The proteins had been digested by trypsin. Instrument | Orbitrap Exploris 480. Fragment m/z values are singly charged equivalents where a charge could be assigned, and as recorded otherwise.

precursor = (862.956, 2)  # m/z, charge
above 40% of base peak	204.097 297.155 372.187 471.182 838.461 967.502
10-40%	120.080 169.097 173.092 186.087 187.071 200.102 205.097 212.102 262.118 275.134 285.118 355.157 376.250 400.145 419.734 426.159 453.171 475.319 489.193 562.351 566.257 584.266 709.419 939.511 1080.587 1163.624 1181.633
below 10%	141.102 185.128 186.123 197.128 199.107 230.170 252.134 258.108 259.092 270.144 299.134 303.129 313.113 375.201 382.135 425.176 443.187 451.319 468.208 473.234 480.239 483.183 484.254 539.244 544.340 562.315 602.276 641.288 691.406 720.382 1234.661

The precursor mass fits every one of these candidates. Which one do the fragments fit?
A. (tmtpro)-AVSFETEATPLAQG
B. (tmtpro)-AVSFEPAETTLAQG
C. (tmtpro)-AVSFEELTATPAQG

Answer: C ((tmtpro)-AVSFEELTATPAQG).

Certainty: almost certain
Fragment assignments: 204.10 [y2]; 275.13 [y3]; 372.19 [y4]; 473.23 [y5]; 376.25 [b1]; 475.32 [b2]; 562.35 [b3]; 709.42 [b4]; 838.46 [b5]; 967.50 [b6]; 1080.59 [b7]; 1181.63 [b8]; 186.09 [y2-H2O]; 187.07 [y2-NH3]; 258.11 [y3-NH3]; 355.16 [y4-NH3]; 544.34 [b3-H2O]; 691.41 [b4-H2O]; 1163.62 [b8-H2O]; 1234.66 [b9-H2O]; 939.51 [a6]; 141.10 [int PA-CO]; 169.10 [int PA]; 173.09 [int TA]; 199.11 [int TP]; 200.10 [int AQ]; 252.13 [int ATP-H2O]; 259.09 [int EE]; 270.14 [int ATP]; 297.16 [int PAQ]; 120.08 [immonium F]